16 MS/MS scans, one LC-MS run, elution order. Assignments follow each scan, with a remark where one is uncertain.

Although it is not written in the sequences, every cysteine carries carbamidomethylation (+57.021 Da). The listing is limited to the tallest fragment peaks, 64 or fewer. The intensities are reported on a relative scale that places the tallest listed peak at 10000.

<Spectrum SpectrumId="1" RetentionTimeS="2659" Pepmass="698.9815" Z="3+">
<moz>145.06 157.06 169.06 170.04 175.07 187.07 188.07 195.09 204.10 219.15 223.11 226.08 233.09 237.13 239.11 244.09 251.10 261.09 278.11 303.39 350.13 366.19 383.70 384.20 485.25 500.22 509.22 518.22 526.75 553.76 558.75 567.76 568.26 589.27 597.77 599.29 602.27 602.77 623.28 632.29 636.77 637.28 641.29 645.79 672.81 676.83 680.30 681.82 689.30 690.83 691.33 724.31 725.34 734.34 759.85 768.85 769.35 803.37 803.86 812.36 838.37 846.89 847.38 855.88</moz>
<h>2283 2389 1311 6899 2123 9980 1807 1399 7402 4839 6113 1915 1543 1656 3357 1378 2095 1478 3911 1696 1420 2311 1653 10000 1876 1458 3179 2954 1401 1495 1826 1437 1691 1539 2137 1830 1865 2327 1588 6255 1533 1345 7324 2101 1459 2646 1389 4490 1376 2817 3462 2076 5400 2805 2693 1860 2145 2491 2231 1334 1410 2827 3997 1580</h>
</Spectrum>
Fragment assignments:
  204.10 y2 +NA
  384.20 b3 +FVH
  485.25 b4 +T
  599.29 b5 +N
  597.77 b11²⁺
  641.29 b12²⁺ +S
  690.83 b13²⁺ +V
  734.34 b14²⁺ +S
  187.07 y2-NH3
  350.13 y3-NH3
  366.19 b3-H2O
  589.27 b11-NH3²⁺
  632.29 b12-H2O²⁺
  681.82 b13-H2O²⁺
  725.34 b14-H2O²⁺
  768.85 b15-H2O²⁺
  812.36 b16-H2O²⁺
  855.88 b17-H2O²⁺
  219.15 a2
  145.06 internal GS
  157.06 internal SS-H2O
  175.07 internal SS
  195.09 internal GH
  223.11 internal SY-CO
  233.09 internal SY-H2O
  237.13 internal VH
  239.11 internal HT
  251.10 internal SY
  278.11 internal YN
  691.33 b13²⁺ iso1
  769.35 b15-H2O²⁺ iso1
Best match: FVHTNWTGHGGSVSSSSYNA - 90%

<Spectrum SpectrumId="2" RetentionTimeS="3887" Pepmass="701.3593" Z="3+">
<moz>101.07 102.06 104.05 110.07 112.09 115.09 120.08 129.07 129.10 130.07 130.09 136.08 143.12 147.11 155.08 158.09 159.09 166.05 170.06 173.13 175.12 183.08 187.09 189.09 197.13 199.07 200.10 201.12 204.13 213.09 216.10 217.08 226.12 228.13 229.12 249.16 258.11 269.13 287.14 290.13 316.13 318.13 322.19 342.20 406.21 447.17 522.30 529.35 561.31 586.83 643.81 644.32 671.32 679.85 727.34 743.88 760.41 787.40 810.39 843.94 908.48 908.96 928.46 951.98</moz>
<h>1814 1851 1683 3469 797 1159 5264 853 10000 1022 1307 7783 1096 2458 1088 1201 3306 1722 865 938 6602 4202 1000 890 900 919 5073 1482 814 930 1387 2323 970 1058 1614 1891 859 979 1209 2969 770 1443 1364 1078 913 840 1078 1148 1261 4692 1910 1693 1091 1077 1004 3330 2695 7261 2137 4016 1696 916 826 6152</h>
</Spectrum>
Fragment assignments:
  175.12 y1 +R
  529.35 y4 +IQI
  522.30 y9²⁺
  586.83 y10²⁺ +E
  679.85 y12²⁺ +AD
  743.88 y14²⁺ +GA
  787.40 y15²⁺ +S
  843.94 y16²⁺ +L
  951.98 y18²⁺ +SE
  200.10 b2 +AQ
  287.14 b3 +S
  158.09 y1-NH3
  183.08 b2-NH3
  269.13 b3-H2O
  216.10 internal SGA
  258.11 internal AAD
  101.07 imm. Q
  102.06 imm. E
  112.09 imm. R-NH3
Best match: AQSELSGAADEASRAEIQIR - 99%

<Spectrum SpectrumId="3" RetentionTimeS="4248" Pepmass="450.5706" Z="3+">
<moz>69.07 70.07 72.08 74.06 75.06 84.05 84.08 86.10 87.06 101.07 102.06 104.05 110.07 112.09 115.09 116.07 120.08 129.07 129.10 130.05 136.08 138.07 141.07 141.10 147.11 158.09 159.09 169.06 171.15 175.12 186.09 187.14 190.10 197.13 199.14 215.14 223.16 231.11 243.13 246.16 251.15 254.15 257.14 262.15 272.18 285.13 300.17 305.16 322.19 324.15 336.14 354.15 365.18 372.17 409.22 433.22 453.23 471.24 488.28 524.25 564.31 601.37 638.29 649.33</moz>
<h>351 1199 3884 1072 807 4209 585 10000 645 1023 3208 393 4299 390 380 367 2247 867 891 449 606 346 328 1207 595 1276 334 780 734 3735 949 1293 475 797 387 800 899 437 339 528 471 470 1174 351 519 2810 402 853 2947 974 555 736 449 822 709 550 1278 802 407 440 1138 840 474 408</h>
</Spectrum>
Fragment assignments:
  175.12 y1 +R
  262.15 y2 +S
  409.22 y3 +F
  524.25 y4 +D
  638.29 y5 +N
  199.14 b2 +VV
  158.09 y1-NH3
  171.15 a2
  72.08 imm. V
  74.06 imm. T
  84.05 imm. E-H2O
  86.10 imm. L/I
  87.06 imm. N
  102.06 imm. E
  112.09 imm. R-NH3
  120.08 imm. F
Best match: VVEGLTINDFSR - 95%

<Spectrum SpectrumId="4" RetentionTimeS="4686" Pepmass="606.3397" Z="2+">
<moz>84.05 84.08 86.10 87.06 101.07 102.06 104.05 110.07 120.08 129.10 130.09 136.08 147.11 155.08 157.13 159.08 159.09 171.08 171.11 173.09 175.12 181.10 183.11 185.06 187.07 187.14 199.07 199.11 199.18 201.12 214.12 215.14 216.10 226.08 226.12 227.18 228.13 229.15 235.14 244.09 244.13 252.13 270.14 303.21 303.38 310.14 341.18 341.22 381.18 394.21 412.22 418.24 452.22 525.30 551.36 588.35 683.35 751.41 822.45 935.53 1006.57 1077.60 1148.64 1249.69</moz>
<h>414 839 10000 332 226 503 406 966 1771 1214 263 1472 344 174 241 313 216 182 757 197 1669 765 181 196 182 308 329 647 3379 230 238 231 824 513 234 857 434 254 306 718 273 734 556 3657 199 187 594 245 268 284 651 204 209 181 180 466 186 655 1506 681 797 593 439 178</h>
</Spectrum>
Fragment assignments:
  175.12 y1 +R
  199.11 b2 +TP
  270.14 b3 +A
  341.18 b4 +A
  412.22 b5 +A
  525.30 b6 +L
  181.10 b2-H2O
  252.13 b3-H2O
  394.21 b5-H2O
  171.11 a2
  214.12 internal AAA
  86.10 imm. L/I
  87.06 imm. N
Best match: TPAAALDNLVAR - 95%

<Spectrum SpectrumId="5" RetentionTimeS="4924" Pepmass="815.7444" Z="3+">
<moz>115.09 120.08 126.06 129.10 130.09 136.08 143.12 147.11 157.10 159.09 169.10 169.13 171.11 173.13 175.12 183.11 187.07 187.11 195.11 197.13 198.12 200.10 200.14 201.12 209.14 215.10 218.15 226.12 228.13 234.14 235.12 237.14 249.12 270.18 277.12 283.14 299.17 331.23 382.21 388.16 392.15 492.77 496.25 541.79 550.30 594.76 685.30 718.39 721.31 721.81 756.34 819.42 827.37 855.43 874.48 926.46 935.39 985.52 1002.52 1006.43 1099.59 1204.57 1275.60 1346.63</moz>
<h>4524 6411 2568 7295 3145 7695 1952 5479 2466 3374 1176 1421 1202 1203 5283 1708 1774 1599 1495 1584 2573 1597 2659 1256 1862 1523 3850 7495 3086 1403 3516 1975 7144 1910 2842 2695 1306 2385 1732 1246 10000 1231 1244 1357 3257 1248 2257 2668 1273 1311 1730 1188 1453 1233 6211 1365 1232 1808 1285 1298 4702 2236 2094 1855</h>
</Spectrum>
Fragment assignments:
  147.11 y1 +K
  218.15 y2 +A
  331.23 y3 +L
  718.39 y6 +NSW
  874.48 y8 +GV
  1002.52 y9 +Q
  1099.59 y10 +P
  550.30 y10²⁺
  157.10 b2 +VG
  270.18 b3 +I
  855.43 b8
  926.46 b9 +A
  1204.57 b11 +YD
  1275.60 b12 +A
  1346.63 b13 +A
  130.09 y1-NH3
  200.14 y2-H2O
  201.12 y2-NH3
  985.52 y9-NH3
  492.77 y9-H2O²⁺
  541.79 y10-NH3²⁺
  129.10 a2
  143.12 internal GI-CO
  169.10 internal AP
  171.11 internal GI
  187.07 internal DA
  198.12 internal PQ-CO
  226.12 internal PQ
  235.12 internal PH
  283.14 internal PQG
  388.16 internal NSW
  496.25 internal PQGVN
  685.30 internal PHTAYD
  136.08 imm. Y
  159.09 imm. W
Best match: VGIYSPHTAYDAAPQGVNSWLAK - 99%

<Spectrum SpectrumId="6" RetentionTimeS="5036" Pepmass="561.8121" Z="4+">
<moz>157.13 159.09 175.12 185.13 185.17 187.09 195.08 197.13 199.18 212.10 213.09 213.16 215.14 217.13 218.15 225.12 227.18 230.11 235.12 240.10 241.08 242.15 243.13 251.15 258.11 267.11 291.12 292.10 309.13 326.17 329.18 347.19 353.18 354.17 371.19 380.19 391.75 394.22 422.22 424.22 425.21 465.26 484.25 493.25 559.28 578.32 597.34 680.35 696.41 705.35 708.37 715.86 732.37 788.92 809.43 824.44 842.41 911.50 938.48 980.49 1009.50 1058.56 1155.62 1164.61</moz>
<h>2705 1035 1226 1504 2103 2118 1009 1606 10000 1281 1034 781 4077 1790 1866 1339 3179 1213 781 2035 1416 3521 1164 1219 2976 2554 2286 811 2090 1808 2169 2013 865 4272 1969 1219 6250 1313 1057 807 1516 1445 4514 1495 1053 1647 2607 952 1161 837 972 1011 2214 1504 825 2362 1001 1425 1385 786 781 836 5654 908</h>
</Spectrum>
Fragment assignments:
  218.15 y2 +AK
  347.19 y3 +E
  484.25 y4 +H
  597.34 y5 +L
  696.41 y6 +V
  911.50 y8 +SQ
  1058.56 y9 +F
  1155.62 y10 +P
  578.32 y10²⁺
  732.37 y13²⁺ +GNH
  788.92 y14²⁺ +L
  227.18 b2 +IL
  329.18 y3-H2O
  199.18 a2
  242.15 internal ALG
  309.13 internal GNH
  353.18 internal LQE-H2O
  371.19 internal LQE
  380.19 internal LHE
  422.22 internal LGNH
Best match: ILQEIALGNHPFSQVLHEAK - 99%

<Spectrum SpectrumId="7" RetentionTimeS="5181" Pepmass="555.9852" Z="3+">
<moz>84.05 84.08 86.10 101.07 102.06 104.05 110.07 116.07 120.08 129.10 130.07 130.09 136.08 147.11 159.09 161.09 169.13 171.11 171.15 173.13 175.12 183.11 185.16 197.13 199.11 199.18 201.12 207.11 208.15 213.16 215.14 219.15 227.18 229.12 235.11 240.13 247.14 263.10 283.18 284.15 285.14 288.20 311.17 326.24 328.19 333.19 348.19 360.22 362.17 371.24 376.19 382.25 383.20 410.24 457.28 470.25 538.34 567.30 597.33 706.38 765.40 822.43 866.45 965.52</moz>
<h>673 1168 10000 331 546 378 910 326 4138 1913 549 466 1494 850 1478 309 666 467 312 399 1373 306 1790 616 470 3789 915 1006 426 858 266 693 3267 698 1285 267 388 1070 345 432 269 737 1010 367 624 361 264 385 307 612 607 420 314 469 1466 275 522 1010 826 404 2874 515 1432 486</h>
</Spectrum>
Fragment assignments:
  175.12 y1 +R
  333.19 y3 +GT
  470.25 y4 +H
  567.30 y5 +P
  284.15 y5²⁺
  765.40 y7 +PT
  383.20 y7²⁺
  866.45 y8 +T
  965.52 y9 +V
  227.18 b2 +IL
  326.24 b3 +V
  199.18 a2
  171.11 internal TP-CO
  173.13 internal VT-CO
  183.11 internal VT-H2O
  185.16 internal LV-CO
  199.11 internal TP
  201.12 internal VT
  213.16 internal LV
  219.15 internal FV-CO
  229.12 internal LD
  235.11 internal DF-CO
  247.14 internal FV
  263.10 internal DF
  328.19 internal VLD
  348.19 internal FVT
  362.17 internal DFV
  376.19 internal LDF
  86.10 imm. L/I
  110.07 imm. H
  120.08 imm. F
Best match: ILVLDFVTPTPHGTR - 99%

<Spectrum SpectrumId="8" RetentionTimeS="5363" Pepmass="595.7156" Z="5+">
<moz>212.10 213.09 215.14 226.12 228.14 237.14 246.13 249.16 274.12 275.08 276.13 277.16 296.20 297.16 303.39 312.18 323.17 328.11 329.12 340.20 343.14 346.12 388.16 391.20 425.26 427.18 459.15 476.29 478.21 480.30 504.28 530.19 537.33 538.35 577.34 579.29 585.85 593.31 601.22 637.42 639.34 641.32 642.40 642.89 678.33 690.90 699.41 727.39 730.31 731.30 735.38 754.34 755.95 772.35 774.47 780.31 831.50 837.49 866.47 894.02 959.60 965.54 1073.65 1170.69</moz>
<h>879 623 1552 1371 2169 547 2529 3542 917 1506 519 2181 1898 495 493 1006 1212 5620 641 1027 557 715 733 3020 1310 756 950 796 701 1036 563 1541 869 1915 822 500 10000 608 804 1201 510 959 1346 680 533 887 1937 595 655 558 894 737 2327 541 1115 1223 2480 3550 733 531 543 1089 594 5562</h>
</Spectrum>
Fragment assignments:
  312.18 y2 +HR
  425.26 y3 +L
  538.35 y4 +L
  637.42 y5 +V
  774.47 y6 +H
  831.50 y7 +G
  959.60 y8 +K
  480.30 y8²⁺
  537.33 y9²⁺ +N
  1170.69 y10 +P
  585.85 y10²⁺
  642.40 y11²⁺ +I
  699.41 y12²⁺ +N
  755.95 y13²⁺ +L
  837.49 y14²⁺ +Y
  894.02 y15²⁺ +I
  215.14 b2 +LT
  641.32 b6
  772.35 b7 +M
  577.34 y10-NH3²⁺
  690.90 y12-NH3²⁺
  965.54 y16-NH3²⁺
  296.20 b3-H2O
  754.34 b7-H2O
  212.10 internal PN
  213.09 internal PD
  228.14 internal LN
  237.14 internal HV
  246.13 internal CI-CO
  249.16 internal IY-CO
  274.12 internal CI
  275.08 internal NC
  277.16 internal IY
  328.11 internal PDD
  340.20 internal PNK
  388.16 internal NCI
  391.20 internal YLN
  427.18 internal VPDD
  459.15 internal PDDM
  504.28 internal IYLN
  530.19 internal PDDMA
Best match: LTVPDDMAANCIYLNIPNKGHVLLHR - 99%

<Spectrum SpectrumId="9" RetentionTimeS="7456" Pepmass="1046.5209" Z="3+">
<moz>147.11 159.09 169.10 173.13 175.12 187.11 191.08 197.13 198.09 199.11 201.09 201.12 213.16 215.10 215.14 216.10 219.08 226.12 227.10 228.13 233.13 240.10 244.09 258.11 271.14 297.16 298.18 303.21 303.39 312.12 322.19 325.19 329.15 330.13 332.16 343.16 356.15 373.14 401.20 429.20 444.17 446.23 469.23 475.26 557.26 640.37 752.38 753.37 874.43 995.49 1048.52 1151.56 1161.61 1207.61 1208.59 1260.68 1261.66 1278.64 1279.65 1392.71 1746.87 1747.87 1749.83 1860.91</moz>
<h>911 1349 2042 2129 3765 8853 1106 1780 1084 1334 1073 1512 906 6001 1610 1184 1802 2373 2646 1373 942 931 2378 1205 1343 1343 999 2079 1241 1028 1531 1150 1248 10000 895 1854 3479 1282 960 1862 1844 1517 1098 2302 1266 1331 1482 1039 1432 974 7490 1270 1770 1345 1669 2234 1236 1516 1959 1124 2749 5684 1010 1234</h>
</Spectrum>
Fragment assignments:
  175.12 y1 +R
  322.19 y2 +F
  226.12 y3²⁺ +E
  752.38 y6 +GMI
  1048.52 y9 +PAQ
  1161.61 y10 +L
  1260.68 y11 +V
  216.10 b3 +GTG
  198.09 b3-H2O
  1278.64 b25-H2O²⁺
Best match: GTGMIGYFGHSLGQEQTIVLPAQGMIEFR - 90%

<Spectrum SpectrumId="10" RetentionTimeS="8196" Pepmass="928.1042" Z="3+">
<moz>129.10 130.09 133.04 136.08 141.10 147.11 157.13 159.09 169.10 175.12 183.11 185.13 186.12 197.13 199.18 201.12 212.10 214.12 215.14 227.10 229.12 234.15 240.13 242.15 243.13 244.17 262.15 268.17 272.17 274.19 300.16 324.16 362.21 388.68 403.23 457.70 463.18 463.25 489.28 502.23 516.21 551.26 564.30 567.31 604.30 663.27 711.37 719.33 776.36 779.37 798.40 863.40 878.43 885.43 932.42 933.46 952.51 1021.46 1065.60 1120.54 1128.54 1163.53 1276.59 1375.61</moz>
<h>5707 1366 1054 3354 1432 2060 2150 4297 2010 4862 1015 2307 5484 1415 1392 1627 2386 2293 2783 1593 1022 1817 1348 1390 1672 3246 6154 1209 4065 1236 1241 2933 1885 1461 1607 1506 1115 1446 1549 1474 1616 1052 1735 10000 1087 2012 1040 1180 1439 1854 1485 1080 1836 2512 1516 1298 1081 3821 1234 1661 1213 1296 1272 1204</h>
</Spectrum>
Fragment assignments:
  147.11 y1 +K
  234.15 y2 +S
  362.21 y4 +GA
  463.25 y5 +T
  564.30 y6 +T
  711.37 y7 +F
  798.40 y8 +S
  885.43 y9 +S
  1128.54 y11 +GW
  1375.61 y13 +CS
  516.21 b4
  663.27 b5 +F
  776.36 b6 +L
  388.68 b6²⁺
  863.40 b7 +S
  1021.46 b9 +SA
  1120.54 b10 +V
  129.10 y1-H2O
  130.09 y1-NH3
  932.42 b8-H2O
  502.23 b9-H2O²⁺
  1276.59 b12-H2O
  133.04 imm. C(cam)
  159.09 imm. W
Best match: REDDFLSSAVSSLCSGWSSFTTGASK - 99%

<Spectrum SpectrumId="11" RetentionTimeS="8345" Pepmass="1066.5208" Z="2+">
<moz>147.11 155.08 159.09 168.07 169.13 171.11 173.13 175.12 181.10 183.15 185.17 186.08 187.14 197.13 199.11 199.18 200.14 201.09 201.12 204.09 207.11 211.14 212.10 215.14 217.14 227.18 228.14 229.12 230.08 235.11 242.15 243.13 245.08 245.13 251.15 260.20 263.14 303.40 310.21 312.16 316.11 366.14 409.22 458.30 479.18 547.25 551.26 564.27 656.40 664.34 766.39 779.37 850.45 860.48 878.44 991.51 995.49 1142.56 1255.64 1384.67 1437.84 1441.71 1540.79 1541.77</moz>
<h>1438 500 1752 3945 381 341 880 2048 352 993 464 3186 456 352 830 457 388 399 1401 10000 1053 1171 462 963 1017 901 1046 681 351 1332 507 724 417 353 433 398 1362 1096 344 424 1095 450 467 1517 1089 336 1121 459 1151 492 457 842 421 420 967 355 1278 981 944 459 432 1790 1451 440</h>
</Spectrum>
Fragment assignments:
  175.12 y1 +R
  766.39 y7
  995.49 y9 +TQ
  1142.56 y10 +F
  1255.64 y11 +L
  1384.67 y12 +E
  1441.71 y13 +G
  1540.79 y14 +V
  235.11 b2 +YA
  479.18 b4 +ED
  564.27 y5-NH3
  207.11 a2
  316.11 internal AED
Best match: YAEDIVGELFTQANTFASR - 98%

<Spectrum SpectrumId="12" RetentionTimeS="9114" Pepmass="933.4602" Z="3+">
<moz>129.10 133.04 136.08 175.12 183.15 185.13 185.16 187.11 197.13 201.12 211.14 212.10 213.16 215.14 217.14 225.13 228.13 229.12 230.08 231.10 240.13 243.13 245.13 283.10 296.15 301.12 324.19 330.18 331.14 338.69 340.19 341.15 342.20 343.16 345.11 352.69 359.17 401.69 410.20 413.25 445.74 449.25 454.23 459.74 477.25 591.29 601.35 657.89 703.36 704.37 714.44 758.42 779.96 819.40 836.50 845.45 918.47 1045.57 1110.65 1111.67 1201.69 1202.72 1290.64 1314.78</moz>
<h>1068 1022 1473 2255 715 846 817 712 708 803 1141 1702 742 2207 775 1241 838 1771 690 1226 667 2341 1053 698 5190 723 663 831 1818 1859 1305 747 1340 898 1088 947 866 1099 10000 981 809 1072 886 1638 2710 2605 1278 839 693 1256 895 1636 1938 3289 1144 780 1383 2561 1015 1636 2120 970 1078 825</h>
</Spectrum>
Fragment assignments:
  591.29 y5
  296.15 y5²⁺
  704.37 y6 +I
  352.69 y6²⁺
  819.40 y7 +D
  410.20 y7²⁺
  918.47 y8 +V
  459.74 y8²⁺
  215.14 b2 +TL
  401.69 y7-NH3²⁺
  197.13 b2-H2O
  133.04 imm. C(cam)
Best match: TLCVIDPEHRESLGGTDVDIVTEDK - 60%

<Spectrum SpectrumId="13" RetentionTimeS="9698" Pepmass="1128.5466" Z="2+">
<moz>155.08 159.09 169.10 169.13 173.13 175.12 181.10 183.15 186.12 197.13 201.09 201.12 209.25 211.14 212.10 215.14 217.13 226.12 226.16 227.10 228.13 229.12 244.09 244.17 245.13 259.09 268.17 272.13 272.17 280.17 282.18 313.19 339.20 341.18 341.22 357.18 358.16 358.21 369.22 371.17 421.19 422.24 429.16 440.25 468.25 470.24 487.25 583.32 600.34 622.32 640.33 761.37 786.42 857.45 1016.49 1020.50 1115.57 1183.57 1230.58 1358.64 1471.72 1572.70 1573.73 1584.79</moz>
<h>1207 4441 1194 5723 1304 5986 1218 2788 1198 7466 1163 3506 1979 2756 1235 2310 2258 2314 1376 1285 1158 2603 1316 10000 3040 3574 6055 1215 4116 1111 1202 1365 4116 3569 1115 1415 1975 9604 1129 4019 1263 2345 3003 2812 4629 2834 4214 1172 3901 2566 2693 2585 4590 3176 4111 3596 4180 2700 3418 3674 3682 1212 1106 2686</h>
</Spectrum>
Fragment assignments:
  175.12 y1 +R
  1016.49 y10
  1115.57 y11 +V
  1230.58 y12 +D
  1358.64 y13 +Q
  1471.72 y14 +L
  1584.79 y15 +L
  272.13 a3
  159.09 imm. W
Best match: SDPLCVLLQDVGGGNWAELGR - 90%

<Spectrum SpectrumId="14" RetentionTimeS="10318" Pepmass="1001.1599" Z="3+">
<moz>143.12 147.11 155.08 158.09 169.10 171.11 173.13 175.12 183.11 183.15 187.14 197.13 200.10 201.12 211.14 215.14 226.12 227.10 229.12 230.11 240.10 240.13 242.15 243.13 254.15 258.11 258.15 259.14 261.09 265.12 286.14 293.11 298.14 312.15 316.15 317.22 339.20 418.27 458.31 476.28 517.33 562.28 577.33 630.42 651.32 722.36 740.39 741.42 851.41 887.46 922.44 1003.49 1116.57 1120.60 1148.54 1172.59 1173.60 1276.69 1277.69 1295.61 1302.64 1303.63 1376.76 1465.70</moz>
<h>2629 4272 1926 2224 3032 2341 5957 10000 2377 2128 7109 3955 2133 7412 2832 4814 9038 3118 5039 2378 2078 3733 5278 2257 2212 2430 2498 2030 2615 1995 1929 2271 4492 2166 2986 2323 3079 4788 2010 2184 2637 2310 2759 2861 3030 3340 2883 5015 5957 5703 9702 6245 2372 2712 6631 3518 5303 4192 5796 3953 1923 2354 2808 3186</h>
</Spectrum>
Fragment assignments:
  147.11 y1 +K
  317.22 y3 +GI
  418.27 y4 +T
  517.33 y5 +V
  630.42 y6 +L
  651.32 b6
  722.36 b7 +A
  851.41 b8 +E
  922.44 b9 +A
  1148.54 b11 +PE
  1295.61 b12 +F
  201.12 y4-NH3²⁺
  240.13 internal VTG-H2O
  258.15 internal VTG
  298.14 internal EAP
  316.15 internal SVE
Best match: [-17.0265]-QFAAIHAEAPEFMEMSVEQEILVTGIK - 90%

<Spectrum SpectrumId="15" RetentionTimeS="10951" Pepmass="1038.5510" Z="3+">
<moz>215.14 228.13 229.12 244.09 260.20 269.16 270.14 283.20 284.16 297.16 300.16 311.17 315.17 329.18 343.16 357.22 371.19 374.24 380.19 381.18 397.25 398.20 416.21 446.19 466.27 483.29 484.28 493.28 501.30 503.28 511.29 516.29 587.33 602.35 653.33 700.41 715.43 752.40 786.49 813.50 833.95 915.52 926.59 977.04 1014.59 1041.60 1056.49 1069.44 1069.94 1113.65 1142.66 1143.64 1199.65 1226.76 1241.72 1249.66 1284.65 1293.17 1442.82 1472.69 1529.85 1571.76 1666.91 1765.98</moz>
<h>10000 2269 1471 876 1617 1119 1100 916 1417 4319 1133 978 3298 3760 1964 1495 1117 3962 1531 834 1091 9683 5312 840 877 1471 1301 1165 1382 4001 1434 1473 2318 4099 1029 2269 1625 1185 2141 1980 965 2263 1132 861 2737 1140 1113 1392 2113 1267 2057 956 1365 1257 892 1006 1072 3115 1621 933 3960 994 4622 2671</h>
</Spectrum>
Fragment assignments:
  260.20 y2 +LK
  374.24 y3 +N
  503.28 y4 +E
  602.35 y5 +V
  715.43 y6 +I
  915.52 y8 +EA
  1014.59 y9 +V
  1113.65 y10 +V
  1442.82 y13 +TDL
  1529.85 y14 +S
  1666.91 y15 +H
  833.95 y15²⁺
  1765.98 y16 +V
  1249.66 y24²⁺
  1293.17 y25²⁺ +S
  215.14 b2 +TL
  329.18 b3 +N
  416.21 b4 +S
  357.22 y3-NH3
  1284.65 y25-NH3²⁺
  311.17 b3-H2O
  398.20 b4-H2O
  511.29 b5-H2O
  228.13 internal LN
  229.12 internal DL
  244.09 internal EN
  297.16 internal LNS-H2O
  300.16 internal VEA
  315.17 internal LNS
  343.16 internal VEN
Best match: TLNSISTSTDAASVVHSTDLVVEAIVENLK - 99%

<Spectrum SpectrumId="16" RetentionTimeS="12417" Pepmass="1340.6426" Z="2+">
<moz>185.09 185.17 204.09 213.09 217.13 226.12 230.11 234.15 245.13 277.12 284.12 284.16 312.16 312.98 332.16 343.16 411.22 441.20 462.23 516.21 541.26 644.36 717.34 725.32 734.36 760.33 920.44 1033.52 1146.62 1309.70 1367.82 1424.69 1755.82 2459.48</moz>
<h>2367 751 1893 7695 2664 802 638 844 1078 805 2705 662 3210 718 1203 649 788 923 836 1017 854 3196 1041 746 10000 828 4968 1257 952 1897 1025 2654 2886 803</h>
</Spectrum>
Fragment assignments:
  734.36 y5
  920.44 y6 +W
  1033.52 y7 +I
  1146.62 y8 +L
  1309.70 y9 +Y
  1424.69 y10 +D
  1755.82 y13 +SMI
  725.32 b7
  717.34 y5-NH3
  185.09 b2-H2O
  332.16 b3-H2O
  217.13 internal MI-CO
  245.13 internal MI
  277.12 internal FE
Best match: TTFFGGNSLSMIDYLIWPWFER - 90%

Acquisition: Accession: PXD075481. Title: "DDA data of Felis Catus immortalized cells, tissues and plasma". The biological material was derived from Felis catus. Resource study building a PeptideAtlas of the domestic cat proteome from immortalized feline cell lines, several tissues and serum using DDA proteomics. Tissues come from a single healthy cat, acquired as technical replicate runs; the aim is identification coverage, not comparison between groups. Recorded for this sample: material: brain tissue; health: healthy. Protease used: trypsin. Tandem mass spectra were obtained on Q Exactive HF by means of HCD fragmentation.